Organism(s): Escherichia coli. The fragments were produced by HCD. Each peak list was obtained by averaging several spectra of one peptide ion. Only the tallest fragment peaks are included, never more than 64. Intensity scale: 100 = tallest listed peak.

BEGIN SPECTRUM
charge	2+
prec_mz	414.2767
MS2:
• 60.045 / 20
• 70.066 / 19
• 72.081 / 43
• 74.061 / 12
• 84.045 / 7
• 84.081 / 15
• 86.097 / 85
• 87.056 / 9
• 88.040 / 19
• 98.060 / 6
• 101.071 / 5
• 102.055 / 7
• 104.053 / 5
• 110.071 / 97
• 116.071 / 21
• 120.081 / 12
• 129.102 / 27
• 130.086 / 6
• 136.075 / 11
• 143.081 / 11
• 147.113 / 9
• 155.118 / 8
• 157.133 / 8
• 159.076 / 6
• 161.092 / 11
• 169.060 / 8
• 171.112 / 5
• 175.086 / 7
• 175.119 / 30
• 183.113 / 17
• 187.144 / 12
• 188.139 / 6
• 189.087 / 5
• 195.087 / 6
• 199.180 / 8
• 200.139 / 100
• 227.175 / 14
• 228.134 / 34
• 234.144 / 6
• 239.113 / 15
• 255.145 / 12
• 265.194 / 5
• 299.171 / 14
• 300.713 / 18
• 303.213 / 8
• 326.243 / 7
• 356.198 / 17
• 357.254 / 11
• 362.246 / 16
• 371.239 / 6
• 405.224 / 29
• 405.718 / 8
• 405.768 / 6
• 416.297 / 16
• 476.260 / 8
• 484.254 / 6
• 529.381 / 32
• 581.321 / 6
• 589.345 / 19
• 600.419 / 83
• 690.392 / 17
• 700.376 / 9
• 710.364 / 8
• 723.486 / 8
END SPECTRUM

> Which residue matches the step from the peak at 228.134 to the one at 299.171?
Delta = 71.037; match: alanine (A) (residue mass 71.037).

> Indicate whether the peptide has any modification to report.
No, there is none to report.

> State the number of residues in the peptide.
7 residues in total.

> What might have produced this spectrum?
NLALIKR
Est. probability: 99%

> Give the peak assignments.
| m/z | ion |
|---|---|
| 175.119 | y1 +R |
| 303.213 | y2 +K |
| 416.297 | y3 +I |
| 529.381 | y4 +L |
| 265.194 | y4^2 |
| 600.419 | y5 +A |
| 300.713 | y5^2 |
| 357.254 | y6^2 +L |
| 228.134 | b2 +NL |
| 299.171 | b3 +A |
| 87.056 | a1 |
| 200.139 | a2 |
| 199.180 | internal LI-CO |
| 227.175 | internal LI |
| 84.081 | Imm-K-NH3 |
| 86.097 | Imm-L/I |

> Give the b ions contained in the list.
b2 and b3.

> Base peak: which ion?
m/z 200.139, ion a2, the first 2 residues (NL), charge 1+, minus CO.

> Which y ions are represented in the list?
y1, y2, y3, y4, y5 and y6.